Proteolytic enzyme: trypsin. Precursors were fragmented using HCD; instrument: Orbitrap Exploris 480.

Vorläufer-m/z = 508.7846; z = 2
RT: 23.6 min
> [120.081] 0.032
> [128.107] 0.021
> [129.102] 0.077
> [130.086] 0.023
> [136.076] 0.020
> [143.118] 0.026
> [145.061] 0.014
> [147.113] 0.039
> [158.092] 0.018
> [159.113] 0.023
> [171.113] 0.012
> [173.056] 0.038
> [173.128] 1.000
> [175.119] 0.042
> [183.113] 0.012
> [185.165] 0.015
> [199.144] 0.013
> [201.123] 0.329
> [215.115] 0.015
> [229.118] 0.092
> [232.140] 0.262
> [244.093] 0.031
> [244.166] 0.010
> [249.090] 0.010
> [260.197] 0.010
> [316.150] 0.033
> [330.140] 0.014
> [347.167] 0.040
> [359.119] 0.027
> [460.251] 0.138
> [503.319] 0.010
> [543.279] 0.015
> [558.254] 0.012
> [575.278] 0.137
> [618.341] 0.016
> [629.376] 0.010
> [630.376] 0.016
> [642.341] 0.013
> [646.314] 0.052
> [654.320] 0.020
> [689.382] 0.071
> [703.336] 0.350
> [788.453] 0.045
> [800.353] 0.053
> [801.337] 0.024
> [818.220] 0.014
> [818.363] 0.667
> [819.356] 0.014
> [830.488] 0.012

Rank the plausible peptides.
DLVADDKLK
Estimated probability: 0.99
Lower-ranked matches: none

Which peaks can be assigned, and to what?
{"201.123": "a2", "229.118": "b2", "129.102": "y1-18", "689.382": "y6", "788.453": "y7", "147.113": "y1", "130.086": "y1-17", "618.341": "y5", "503.319": "y4", "260.197": "y2"}

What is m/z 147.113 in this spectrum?
m/z: 147.113 | Ion: y1 | Description: the last residue (K), charge 1+

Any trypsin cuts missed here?
1, namely after K7.